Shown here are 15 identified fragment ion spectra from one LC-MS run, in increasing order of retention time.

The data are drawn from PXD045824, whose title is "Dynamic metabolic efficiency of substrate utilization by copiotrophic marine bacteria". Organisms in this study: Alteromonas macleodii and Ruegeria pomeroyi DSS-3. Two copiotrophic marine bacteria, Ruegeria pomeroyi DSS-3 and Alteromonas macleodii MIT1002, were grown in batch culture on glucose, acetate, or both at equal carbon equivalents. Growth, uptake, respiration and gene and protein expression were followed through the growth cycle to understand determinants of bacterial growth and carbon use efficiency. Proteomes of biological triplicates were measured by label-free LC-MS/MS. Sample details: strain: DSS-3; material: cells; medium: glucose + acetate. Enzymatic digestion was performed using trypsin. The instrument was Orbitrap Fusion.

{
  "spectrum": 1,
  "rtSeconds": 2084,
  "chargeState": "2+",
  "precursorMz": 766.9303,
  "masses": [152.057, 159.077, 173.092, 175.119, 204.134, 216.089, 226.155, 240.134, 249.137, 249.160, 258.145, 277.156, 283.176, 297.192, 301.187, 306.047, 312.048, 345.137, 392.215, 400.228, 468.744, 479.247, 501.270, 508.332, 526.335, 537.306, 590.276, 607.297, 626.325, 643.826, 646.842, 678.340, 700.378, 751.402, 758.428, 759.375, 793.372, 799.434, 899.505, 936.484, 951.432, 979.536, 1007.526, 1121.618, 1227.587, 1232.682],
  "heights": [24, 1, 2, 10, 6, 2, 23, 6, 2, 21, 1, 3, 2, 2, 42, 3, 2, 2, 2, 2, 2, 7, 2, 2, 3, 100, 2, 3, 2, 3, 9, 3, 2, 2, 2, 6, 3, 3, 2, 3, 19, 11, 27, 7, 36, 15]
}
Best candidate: ATARPEAPAAAPKPGK - highly likely, 90%
Theoretical neutral mass: 1531.8471 Da
Mass error: -0.7 ppm
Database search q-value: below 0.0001
Protein's organism: Ruegeria pomeroyi
Peaks accounted for:
204.134 → y2 +GK
301.187 → y3 +P
526.335 → y5 +PK
173.092 → b2 +AT
400.228 → b4 +AR
626.325 → b6 +PE
936.484 → b10
468.744 → b10^2+
1007.526 → b11 +A
1232.682 → b13 +PK
283.176 → y3-H2O
979.536 → a11
240.134 → internal APA
297.192 → internal APK

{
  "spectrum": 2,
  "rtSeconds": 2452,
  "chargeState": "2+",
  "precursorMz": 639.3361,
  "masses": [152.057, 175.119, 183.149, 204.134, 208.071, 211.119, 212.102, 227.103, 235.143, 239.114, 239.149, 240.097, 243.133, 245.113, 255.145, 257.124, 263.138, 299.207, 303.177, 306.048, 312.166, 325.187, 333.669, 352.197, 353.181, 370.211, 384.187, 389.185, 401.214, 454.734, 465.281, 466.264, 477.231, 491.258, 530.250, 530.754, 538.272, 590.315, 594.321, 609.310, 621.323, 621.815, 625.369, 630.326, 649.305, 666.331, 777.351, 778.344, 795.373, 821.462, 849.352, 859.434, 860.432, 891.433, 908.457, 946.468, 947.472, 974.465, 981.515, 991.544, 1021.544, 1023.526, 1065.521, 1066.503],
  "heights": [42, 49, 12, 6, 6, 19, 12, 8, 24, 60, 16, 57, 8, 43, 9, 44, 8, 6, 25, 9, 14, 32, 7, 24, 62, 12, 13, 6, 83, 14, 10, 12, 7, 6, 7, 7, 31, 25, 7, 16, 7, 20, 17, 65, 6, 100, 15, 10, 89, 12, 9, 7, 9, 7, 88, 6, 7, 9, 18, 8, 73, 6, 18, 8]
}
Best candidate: QQILEGAHPER - almost certain, 99%
Theoretical neutral mass: 1276.6524 Da
Mass error: +4.1 ppm
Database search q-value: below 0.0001
Protein's organism: Ruegeria pomeroyi
Peaks accounted for:
175.119 → y1 +R
401.214 → y3 +PE
538.272 → y4 +H
609.310 → y5 +A
666.331 → y6 +G
333.669 → y6^2+
795.373 → y7 +E
908.457 → y8 +L
454.734 → y8^2+
1021.544 → y9 +I
257.124 → b2 +QQ
370.211 → b3 +I
384.187 → y3-NH3
649.305 → y6-NH3
778.344 → y7-NH3
389.185 → y7-H2O^2+
891.433 → y8-NH3
239.114 → b2-H2O
240.097 → b2-NH3
352.197 → b3-H2O
353.181 → b3-NH3
465.281 → b4-H2O
466.264 → b4-NH3
594.321 → b5-H2O
859.434 → b8-H2O
860.432 → b8-NH3
630.326 → prec-H2O^2+
227.103 → internal PE
243.133 → internal LE

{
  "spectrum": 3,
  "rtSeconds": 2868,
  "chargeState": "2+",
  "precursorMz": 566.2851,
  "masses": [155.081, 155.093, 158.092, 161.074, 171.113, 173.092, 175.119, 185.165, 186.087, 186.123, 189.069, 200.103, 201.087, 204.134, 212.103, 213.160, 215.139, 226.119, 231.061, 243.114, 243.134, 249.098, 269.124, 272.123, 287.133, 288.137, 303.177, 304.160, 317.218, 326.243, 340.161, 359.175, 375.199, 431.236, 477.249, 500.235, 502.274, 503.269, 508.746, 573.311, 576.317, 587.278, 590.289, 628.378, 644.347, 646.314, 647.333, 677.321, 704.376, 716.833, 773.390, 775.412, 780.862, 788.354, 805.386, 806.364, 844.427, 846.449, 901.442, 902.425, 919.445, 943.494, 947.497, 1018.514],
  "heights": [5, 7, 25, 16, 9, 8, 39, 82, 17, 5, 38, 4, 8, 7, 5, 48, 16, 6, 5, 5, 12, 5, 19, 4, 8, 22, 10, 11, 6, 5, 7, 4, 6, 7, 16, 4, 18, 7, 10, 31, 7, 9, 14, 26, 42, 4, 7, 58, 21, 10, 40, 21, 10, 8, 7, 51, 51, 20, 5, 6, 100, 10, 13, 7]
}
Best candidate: GMVAEAAAQGAR - highly likely, 90%
Theoretical neutral mass: 1130.5502 Da
Mass error: +4.8 ppm
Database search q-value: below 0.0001
Protein's organism: Ruegeria pomeroyi
Peaks accounted for:
175.119 → y1 +R
303.177 → y3 +GA
431.236 → y4 +Q
502.274 → y5 +A
573.311 → y6 +A
644.347 → y7 +A
773.390 → y8 +E
844.427 → y9 +A
943.494 → y10 +V
189.069 → b2 +GM
288.137 → b3 +V
359.175 → b4 +A
158.092 → y1-NH3
161.074 → a2
272.123 → internal AEA
Probable co-eluting peptide: NATAAGAVC(+57.02)LGK (2+), giving b2 186.087, y2 204.134, b3 287.133, y3 317.218, y4 477.249, y5 576.317, y7 704.376, y8 775.412, y9 846.449, y10 947.497

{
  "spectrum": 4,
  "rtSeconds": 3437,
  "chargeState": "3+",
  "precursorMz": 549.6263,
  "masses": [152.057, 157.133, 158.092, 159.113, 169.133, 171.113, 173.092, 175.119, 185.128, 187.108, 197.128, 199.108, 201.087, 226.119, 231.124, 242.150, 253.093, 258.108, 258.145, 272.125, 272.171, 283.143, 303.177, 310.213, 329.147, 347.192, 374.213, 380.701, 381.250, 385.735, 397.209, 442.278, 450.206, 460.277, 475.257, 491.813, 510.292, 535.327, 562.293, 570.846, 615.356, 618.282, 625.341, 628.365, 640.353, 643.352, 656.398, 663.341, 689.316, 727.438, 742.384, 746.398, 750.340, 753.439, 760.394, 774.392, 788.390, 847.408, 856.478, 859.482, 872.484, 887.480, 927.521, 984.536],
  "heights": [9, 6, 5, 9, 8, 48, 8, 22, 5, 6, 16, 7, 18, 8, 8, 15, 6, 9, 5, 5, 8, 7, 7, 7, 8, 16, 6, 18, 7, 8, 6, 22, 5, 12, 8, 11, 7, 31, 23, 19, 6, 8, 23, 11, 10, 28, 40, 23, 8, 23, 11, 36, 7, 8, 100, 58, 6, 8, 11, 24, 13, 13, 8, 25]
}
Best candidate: ARAASVSMIPTSTGAAR - almost certain, 99%
Theoretical neutral mass: 1645.8570 Da
Mass error: +0.0 ppm
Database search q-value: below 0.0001
Protein's organism: Ruegeria pomeroyi
Peaks accounted for:
175.119 → y1 +R
374.213 → y4 +GAA
475.257 → y5 +T
562.293 → y6 +S
663.341 → y7 +T
760.394 → y8 +P
380.701 → y8^2+
643.352 → b7
774.392 → b8 +M
887.480 → b9 +I
984.536 → b10 +P
158.092 → y1-NH3
742.384 → y8-H2O
625.341 → b7-H2O
615.356 → a7
746.398 → a8
859.482 → a9
258.145 → internal ASV

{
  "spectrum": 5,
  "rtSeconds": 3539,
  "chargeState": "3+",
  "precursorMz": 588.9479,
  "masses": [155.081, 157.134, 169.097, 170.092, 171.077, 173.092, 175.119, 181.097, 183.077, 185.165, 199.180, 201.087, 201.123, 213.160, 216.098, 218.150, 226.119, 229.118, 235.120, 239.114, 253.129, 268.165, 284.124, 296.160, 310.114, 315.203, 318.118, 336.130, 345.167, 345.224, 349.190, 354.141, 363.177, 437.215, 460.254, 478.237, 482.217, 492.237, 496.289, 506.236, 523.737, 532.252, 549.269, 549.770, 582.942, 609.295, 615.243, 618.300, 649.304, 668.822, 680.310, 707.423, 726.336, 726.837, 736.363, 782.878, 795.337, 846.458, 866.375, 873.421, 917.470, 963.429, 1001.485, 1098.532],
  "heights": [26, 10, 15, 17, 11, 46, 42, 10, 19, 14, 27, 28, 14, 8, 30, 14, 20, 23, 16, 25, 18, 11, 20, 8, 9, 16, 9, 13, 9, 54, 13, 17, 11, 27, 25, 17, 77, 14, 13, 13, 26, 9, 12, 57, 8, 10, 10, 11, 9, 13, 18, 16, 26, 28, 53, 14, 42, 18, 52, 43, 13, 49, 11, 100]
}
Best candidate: EAIDTHPQHFEDAVR - almost certain, 99%
Theoretical neutral mass: 1763.8227 Da
Mass error: -0.5 ppm
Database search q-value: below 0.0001
Protein's organism: Ruegeria pomeroyi
Peaks accounted for:
175.119 → y1 +R
345.224 → y3 +AV
460.254 → y4 +D
736.363 → y6 +FE
873.421 → y7 +H
437.215 → y7^2+
1001.485 → y8 +Q
1098.532 → y9 +P
549.770 → y9^2+
618.300 → y10^2+ +H
668.822 → y11^2+ +T
726.336 → y12^2+ +D
782.878 → y13^2+ +I
201.087 → b2 +EA
492.237 → y8-H2O^2+
609.295 → y10-H2O^2+
183.077 → b2-H2O
296.160 → b3-H2O
506.236 → b9-H2O^2+
173.092 → a2
582.942 → prec-H2O^3+
201.123 → internal ID-CO
226.119 → internal PQ
229.118 → internal ID
235.120 → internal HP
239.114 → internal TH
336.130 → internal DTH-H2O
354.141 → internal DTH
363.177 → internal HPQ
726.837 → y12^2+ 13C
Probable co-eluting peptide: GGTPADMAEMAK (2+), giving b3 216.098, y2 218.150, y3 349.190, y5 549.269, y6 680.310, y7 795.337, y8 866.375, y9 963.429

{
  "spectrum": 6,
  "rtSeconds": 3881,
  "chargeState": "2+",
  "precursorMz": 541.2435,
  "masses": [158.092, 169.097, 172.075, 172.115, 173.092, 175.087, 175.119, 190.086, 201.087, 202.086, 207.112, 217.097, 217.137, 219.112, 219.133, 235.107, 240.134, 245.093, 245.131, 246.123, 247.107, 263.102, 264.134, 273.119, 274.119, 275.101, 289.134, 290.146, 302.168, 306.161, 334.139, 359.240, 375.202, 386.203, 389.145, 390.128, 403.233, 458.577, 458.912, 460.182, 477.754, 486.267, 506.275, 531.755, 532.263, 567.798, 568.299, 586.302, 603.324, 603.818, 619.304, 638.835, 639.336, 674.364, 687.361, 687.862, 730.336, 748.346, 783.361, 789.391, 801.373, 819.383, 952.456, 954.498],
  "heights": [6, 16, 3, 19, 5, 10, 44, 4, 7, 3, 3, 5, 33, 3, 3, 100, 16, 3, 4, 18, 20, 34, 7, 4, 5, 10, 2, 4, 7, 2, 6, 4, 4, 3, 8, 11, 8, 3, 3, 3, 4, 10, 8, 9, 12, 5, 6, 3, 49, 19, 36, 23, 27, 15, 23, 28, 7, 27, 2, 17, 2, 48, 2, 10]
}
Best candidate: DFAESELDR - almost certain, 99%
Theoretical neutral mass: 1080.4724 Da
Mass error: +0.1 ppm
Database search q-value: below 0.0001
Protein's organism: Ruegeria pomeroyi
Peaks accounted for:
175.119 → y1 +R
290.146 → y2 +D
403.233 → y3 +L
619.304 → y5 +SE
748.346 → y6 +E
819.383 → y7 +A
263.102 → b2 +DF
334.139 → b3 +A
158.092 → y1-NH3
273.119 → y2-NH3
386.203 → y3-NH3
730.336 → y6-H2O
801.373 → y7-H2O
245.093 → b2-H2O
235.107 → a2
173.092 → internal AE-CO
201.087 → internal AE
219.112 → internal FA
Probable co-eluting peptide: QYDAPSLMR (2+), giving y2 306.161, y4 506.275, y5 603.324, y6 674.364, y7 789.391, y8 952.456

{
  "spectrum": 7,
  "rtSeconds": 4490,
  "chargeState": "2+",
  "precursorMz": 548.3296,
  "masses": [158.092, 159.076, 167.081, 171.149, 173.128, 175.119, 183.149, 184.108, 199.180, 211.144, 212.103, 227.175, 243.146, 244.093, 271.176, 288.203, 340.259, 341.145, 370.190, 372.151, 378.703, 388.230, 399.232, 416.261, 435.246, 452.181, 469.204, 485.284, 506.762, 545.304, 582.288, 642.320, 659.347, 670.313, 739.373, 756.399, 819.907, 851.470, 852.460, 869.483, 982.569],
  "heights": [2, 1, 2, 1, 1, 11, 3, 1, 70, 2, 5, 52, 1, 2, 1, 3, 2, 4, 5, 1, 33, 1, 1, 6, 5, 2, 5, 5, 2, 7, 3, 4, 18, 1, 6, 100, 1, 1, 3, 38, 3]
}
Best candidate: LILPNEQIR - almost certain, 99%
Theoretical neutral mass: 1094.6448 Da
Mass error: -0.1 ppm
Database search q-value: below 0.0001
Protein's organism: Ruegeria pomeroyi
Peaks accounted for:
175.119 → y1 +R
288.203 → y2 +I
416.261 → y3 +Q
545.304 → y4 +E
659.347 → y5 +N
756.399 → y6 +P
378.703 → y6^2+
869.483 → y7 +L
435.246 → y7^2+
982.569 → y8 +I
227.175 → b2 +LI
340.259 → b3 +L
158.092 → y1-NH3
271.176 → y2-NH3
399.232 → y3-NH3
642.320 → y5-NH3
739.373 → y6-NH3
370.190 → y6-NH3^2+
851.470 → y7-H2O
852.460 → y7-NH3
199.180 → a2
183.149 → internal LP-CO
184.108 → internal PN-CO
211.144 → internal LP
212.103 → internal PN
244.093 → internal NE
341.145 → internal PNE
372.151 → internal NEQ
469.204 → internal PNEQ
582.288 → internal PNEQI

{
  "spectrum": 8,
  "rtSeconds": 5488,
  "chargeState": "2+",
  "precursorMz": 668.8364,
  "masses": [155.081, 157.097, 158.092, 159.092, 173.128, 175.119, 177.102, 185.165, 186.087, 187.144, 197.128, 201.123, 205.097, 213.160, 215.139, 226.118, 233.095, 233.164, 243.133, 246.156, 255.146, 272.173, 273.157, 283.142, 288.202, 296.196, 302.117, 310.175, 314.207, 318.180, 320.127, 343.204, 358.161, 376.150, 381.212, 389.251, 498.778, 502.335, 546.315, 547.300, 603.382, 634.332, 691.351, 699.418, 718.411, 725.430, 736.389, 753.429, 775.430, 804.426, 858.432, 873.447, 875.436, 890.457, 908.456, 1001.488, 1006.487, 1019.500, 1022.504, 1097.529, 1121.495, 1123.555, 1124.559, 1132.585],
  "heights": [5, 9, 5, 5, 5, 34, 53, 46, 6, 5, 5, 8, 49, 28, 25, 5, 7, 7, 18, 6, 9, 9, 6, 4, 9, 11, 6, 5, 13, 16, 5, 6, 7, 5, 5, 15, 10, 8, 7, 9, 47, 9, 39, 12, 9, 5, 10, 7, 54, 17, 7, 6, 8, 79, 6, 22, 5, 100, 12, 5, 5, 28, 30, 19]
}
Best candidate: GFIEDGDTLTLR - highly likely, 90%
Theoretical neutral mass: 1335.6670 Da
Mass error: -6.6 ppm
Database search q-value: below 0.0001
Protein's organism: Ruegeria pomeroyi
Peaks accounted for:
175.119 → y1 +R
288.202 → y2 +L
389.251 → y3 +T
502.335 → y4 +L
603.382 → y5 +T
718.411 → y6 +D
775.430 → y7 +G
890.457 → y8 +D
1019.500 → y9 +E
1132.585 → y10 +I
205.097 → b2 +GF
318.180 → b3 +I
158.092 → y1-NH3
1001.488 → y9-H2O
177.102 → a2
187.144 → internal TL-CO
197.128 → internal TL-H2O
215.139 → internal TL
243.133 → internal IE
358.161 → internal IED
Probable co-eluting peptide: IVTMSLGSGFAPR (2+), giving b2 213.160, y2 272.173, b3 314.207, y5 547.300, y6 634.332, y7 691.351, y10 1022.504, y11 1123.555

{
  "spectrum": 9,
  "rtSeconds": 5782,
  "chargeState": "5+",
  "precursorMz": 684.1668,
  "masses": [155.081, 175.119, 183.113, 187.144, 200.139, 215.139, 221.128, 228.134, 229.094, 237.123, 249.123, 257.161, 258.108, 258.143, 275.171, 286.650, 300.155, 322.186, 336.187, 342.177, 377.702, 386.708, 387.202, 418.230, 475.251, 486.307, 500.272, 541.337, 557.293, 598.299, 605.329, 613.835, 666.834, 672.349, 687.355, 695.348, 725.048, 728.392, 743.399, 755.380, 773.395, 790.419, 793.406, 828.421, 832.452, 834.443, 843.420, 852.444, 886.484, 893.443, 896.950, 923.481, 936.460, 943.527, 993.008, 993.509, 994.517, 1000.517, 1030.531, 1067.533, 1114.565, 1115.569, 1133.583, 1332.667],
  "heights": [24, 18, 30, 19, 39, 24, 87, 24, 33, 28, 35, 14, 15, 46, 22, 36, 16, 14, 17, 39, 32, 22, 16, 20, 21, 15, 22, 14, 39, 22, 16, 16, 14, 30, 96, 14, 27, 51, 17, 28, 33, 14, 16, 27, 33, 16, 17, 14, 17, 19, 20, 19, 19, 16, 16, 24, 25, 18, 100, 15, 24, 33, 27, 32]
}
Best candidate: QVAPHGVTINNLLPGIHATDRANALDGPVAEQK - highly likely, 90%
Theoretical neutral mass: 3415.7960 Da
Mass error: +0.5 ppm
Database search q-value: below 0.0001
Protein's organism: Ruegeria pomeroyi
Peaks accounted for:
275.171 → y2 +QK
475.251 → y4 +AE
336.187 → y6^2+ +PV
728.392 → y7 +G
843.420 → y8 +D
828.421 → y16^2+
896.950 → y17^2+ +H
598.299 → y17^3+
1030.531 → y20^2+ +PGI
687.355 → y20^3+
725.048 → y21^3+ +L
228.134 → b2 +QV
790.419 → b8
257.161 → y2-H2O
258.143 → y2-NH3
557.293 → y5-NH3
286.650 → b6-H2O^2+
672.349 → b7-NH3
773.395 → b8-NH3
386.708 → b8-H2O^2+
387.202 → b8-NH3^2+
886.484 → b9-NH3
1000.517 → b10-NH3
500.272 → b10-H2O^2+
1114.565 → b11-NH3
613.835 → b12-H2O^2+
200.139 → a2
155.081 → internal PG
187.144 → internal TI-CO
215.139 → internal TI
229.094 → internal NN
258.108 → internal EQ
300.155 → internal ALD
322.186 → internal IHA
342.177 → internal INN
1115.569 → b11-NH3 13C

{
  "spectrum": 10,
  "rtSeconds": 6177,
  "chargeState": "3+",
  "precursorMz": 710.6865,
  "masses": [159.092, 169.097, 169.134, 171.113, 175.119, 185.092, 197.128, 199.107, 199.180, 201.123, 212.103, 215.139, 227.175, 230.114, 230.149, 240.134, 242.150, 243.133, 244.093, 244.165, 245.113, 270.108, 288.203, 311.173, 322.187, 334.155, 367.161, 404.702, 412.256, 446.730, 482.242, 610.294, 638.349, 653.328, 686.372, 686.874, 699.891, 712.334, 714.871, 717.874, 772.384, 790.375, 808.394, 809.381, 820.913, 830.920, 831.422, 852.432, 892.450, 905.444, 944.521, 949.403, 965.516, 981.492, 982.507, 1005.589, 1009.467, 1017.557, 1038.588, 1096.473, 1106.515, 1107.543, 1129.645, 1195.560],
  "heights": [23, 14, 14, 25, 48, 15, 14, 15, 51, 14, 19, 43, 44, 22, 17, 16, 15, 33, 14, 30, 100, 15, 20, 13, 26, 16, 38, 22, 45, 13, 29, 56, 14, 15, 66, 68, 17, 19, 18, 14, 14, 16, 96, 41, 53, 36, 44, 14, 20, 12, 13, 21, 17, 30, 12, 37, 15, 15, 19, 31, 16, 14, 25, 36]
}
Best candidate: TKWFIFNSPSNPTGAGYSR - highly likely, 90%
Theoretical neutral mass: 2129.0330 Da
Mass error: +2.2 ppm
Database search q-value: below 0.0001
Protein's organism: Ruegeria pomeroyi
Peaks accounted for:
175.119 → y1 +R
610.294 → y6
808.394 → y8 +PT
404.702 → y8^2+
1009.467 → y10 +SN
1106.515 → y11 +P
230.149 → b2 +TK
790.375 → y8-H2O
212.103 → internal TGA-H2O
230.114 → internal TGA
159.092 → W immonium

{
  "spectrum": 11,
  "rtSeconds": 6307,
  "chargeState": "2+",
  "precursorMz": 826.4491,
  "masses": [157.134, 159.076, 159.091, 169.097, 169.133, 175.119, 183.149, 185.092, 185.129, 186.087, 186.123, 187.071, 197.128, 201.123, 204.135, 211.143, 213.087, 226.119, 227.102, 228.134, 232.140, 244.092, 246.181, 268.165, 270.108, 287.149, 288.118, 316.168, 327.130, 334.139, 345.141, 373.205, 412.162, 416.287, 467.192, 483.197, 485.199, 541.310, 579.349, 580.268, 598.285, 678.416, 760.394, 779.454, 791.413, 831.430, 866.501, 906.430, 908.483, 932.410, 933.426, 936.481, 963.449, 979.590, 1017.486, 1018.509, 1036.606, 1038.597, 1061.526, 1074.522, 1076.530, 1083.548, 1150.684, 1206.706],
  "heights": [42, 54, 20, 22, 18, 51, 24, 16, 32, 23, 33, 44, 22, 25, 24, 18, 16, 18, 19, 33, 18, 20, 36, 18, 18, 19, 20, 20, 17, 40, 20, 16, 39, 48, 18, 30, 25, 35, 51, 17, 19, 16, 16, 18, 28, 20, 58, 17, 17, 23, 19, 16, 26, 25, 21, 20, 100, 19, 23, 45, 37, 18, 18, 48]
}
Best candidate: TGEGTGLGLSTVYGIVK - almost certain, 99%
Theoretical neutral mass: 1650.8829 Da
Mass error: +0.5 ppm
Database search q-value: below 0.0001
Protein's organism: Ruegeria pomeroyi
Peaks accounted for:
246.181 → y2 +VK
416.287 → y4 +GI
579.349 → y5 +Y
678.416 → y6 +V
779.454 → y7 +T
866.501 → y8 +S
979.590 → y9 +L
1036.606 → y10 +G
1206.706 → y12 +GL
159.076 → b2 +TG
288.118 → b3 +E
345.141 → b4 +G
270.108 → b3-H2O
327.130 → b4-H2O
485.199 → b6-H2O
598.285 → b7-H2O
228.134 → internal GLG
244.092 → internal GEG

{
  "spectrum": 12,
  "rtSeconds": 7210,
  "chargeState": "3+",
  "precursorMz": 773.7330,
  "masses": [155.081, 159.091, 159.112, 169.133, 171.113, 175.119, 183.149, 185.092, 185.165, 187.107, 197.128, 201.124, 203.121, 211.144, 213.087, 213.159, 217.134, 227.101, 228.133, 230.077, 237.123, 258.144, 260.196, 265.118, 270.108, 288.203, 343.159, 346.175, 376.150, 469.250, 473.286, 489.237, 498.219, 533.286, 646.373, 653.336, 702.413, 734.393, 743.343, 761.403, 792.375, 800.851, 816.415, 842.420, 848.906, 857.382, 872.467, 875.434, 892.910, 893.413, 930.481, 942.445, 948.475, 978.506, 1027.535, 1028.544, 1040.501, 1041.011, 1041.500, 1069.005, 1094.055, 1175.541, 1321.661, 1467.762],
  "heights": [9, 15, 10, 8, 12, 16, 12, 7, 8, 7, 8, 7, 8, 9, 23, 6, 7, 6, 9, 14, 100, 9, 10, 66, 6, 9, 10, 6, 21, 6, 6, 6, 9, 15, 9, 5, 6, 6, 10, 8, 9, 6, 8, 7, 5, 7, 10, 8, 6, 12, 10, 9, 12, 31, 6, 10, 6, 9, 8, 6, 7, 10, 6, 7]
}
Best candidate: TYVPDYIFTC(+57.02)RPATFNLLK - highly likely, 90%
Theoretical neutral mass: 2318.1769 Da
Mass error: +0.1 ppm
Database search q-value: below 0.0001
Protein's organism: Ruegeria pomeroyi
Peaks accounted for:
260.196 → y2 +LK
1467.762 → y12
734.393 → y12^2+
872.467 → y14^2+ +YI
978.506 → y16^2+ +PD
265.118 → b2 +TY
346.175 → b3-H2O
237.123 → a2
376.150 → internal PDY
489.237 → internal PDYI

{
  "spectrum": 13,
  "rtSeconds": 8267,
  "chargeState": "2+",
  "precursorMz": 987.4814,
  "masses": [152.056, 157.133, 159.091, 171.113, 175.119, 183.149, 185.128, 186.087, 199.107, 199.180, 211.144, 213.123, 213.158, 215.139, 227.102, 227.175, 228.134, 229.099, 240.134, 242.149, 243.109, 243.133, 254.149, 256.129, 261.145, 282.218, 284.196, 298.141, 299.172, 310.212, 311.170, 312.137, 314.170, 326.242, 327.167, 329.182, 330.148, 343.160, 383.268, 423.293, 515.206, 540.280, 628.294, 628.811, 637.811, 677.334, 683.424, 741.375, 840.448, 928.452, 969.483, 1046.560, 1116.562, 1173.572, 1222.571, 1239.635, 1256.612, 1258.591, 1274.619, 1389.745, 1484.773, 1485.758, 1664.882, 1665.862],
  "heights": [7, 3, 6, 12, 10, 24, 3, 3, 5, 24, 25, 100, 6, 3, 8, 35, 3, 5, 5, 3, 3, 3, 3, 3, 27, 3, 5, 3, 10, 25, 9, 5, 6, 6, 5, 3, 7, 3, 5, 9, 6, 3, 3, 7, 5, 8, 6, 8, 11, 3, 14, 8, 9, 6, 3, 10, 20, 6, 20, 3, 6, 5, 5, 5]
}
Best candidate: NALWTDGGLMYPLPMTPP - highly likely, 90%
Theoretical neutral mass: 1972.9427 Da
Mass error: +2.8 ppm
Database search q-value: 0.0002
Protein's organism: Ruegeria pomeroyi
Peaks accounted for:
213.123 → y2 +PP
314.170 → y3 +T
186.087 → b2 +NA
299.172 → b3 +L
928.452 → b9
1222.571 → b11 +MY
228.134 → internal GGL
312.137 → internal PMT-H2O
330.148 → internal PMT
343.160 → internal DGGL
540.280 → internal PLPMT
159.091 → W immonium

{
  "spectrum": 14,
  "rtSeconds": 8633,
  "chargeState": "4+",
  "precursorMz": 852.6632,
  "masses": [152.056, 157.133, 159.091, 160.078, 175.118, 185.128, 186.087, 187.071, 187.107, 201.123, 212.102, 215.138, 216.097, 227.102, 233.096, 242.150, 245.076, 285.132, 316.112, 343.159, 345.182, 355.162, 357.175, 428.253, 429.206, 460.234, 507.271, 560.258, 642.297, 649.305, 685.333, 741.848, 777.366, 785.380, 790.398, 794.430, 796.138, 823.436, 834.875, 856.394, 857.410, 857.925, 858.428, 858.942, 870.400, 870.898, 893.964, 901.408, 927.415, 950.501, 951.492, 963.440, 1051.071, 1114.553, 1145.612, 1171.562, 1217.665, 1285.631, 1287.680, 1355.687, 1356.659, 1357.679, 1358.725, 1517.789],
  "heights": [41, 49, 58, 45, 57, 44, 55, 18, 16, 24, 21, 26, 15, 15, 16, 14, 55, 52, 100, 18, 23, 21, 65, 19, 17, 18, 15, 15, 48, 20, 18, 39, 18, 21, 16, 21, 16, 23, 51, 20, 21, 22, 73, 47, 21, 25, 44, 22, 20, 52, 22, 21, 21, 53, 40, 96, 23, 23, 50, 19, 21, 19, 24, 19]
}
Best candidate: HFFGQFHPALDANADANAQALGYENGYDLIK - highly likely, 90%
Theoretical neutral mass: 3406.6007 Da
Mass error: +6.7 ppm
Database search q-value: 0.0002
Protein's organism: Ruegeria pomeroyi
Peaks accounted for:
951.492 → y8
1114.553 → y9 +Y
1171.562 → y10 +G
1355.687 → y12 +AL
285.132 → b2 +HF
901.408 → b7
357.175 → b9^3+ +PA
649.305 → b11^2+ +LD
741.848 → b13^2+ +AN
777.366 → b14^2+ +A
834.875 → b15^2+ +D
870.400 → b16^2+ +A
927.415 → b17^2+ +N
642.297 → b18^3+ +A
242.150 → internal ALG
870.898 → b16^2+ 13C

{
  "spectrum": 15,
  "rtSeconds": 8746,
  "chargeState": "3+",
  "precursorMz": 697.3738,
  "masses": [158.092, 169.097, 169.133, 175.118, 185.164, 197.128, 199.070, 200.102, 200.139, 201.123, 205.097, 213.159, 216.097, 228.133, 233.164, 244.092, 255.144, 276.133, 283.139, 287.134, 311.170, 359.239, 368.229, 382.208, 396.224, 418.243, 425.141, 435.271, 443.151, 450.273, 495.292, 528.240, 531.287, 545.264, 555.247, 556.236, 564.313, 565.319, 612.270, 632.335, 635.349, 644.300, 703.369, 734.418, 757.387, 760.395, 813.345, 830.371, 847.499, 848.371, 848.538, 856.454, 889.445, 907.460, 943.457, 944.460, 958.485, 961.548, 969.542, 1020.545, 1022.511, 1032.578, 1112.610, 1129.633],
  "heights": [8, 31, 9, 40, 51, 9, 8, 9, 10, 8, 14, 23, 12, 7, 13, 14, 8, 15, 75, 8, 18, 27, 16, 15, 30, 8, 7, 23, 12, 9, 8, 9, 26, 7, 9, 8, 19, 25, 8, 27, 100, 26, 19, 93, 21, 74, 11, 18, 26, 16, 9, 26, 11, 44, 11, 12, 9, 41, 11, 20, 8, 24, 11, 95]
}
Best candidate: SGGSNGIGFAIPANLVAEFLR - highly likely, 90%
Theoretical neutral mass: 2089.0956 Da
Mass error: +1.9 ppm
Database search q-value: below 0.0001
Protein's organism: Ruegeria pomeroyi
Peaks accounted for:
175.118 → y1 +R
435.271 → y3 +FL
564.313 → y4 +E
635.349 → y5 +A
734.418 → y6 +V
847.499 → y7 +L
961.548 → y8 +N
1032.578 → y9 +A
1129.633 → y10 +P
565.319 → y10^2+
158.092 → y1-NH3
418.243 → y3-NH3
1112.610 → y10-NH3
443.151 → b6-NH3
555.247 → b7-H2O
556.236 → b7-NH3
612.270 → b8-H2O
830.371 → b10-H2O
943.457 → b11-H2O
169.097 → internal PA
200.139 → internal NL-CO
205.097 → internal GF
228.133 → internal NL
276.133 → internal GFA
283.139 → internal PAN
396.224 → internal IPAN
495.292 → internal PANLV
944.460 → b11-H2O 13C
Probable co-eluting peptide: VIPVNAFDLVLFGATGDLAR (3+), giving b2 213.159, y3 359.239, y5 531.287, y6 632.335, y7 703.369, y8 760.395, b8 856.454, y9 907.460, b9 969.542, y10 1020.545